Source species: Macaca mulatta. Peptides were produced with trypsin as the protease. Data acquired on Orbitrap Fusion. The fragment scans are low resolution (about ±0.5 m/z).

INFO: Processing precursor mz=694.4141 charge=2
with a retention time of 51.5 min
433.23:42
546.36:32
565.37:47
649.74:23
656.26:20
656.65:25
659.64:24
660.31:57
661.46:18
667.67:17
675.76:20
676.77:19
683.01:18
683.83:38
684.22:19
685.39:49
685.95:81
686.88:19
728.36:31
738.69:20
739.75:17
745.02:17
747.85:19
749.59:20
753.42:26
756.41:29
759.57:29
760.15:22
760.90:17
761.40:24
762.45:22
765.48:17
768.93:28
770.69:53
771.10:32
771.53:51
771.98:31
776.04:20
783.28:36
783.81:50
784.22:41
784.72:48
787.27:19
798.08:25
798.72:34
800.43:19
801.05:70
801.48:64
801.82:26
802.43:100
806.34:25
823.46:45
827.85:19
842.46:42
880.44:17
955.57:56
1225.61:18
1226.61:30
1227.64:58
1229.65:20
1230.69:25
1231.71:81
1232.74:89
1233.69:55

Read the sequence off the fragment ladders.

Precursor m/z 694.4141 at 2+ works out to 1386.814 Da neutral mass.

In the y series, reading runs from the C-terminus and begins at water plus a proton (19.018):
y 565.37: +546.35 = a gap that may be K(+304.21) + N (this step gives no order)
y 728.36: +162.99 = Y
y 842.46: +114.10 = N
y 955.57: +113.11 = L/I
From the end of the y ladder to the whole peptide (MH+): 432.25 = Q with the terminal +304.21

b series, reading in from the N-terminus, initial value a proton (1.007):
b1 433.23: +432.22 = Q with the terminal +304.21
b2 546.36: +113.13 = L/I
b3 660.31: +113.95 = N
b4 823.46: +163.15 = Y
b5 880.44: +56.98 = G
The whole peptide (MH+ - H2O) lies 489.37 above the last b ion, matching a gap that may be G + K(+304.21) (this step gives no order)

So far the sequence reads [+304.2071]-QLNYG[489.37 Da], with masses in place of the unread parts. L stands for leucine or isoleucine, which have the same mass.

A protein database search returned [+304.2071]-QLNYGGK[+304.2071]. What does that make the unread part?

489.37: GK[+304.2071], 489.324 by calculation
Calculated mass 1386.812 Da; observed 1386.814 Da.

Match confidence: very strong, 98%
Annotation: b3 (660.31); y6 (955.57); precursor-H2O^2 (685.39); y3 (565.37); b4 (823.46); y5 (842.46); b1 (433.23); b2 (546.36); y4 (728.36); b4-NH3 (806.34); b3 iso1 (661.46); b5 (880.44)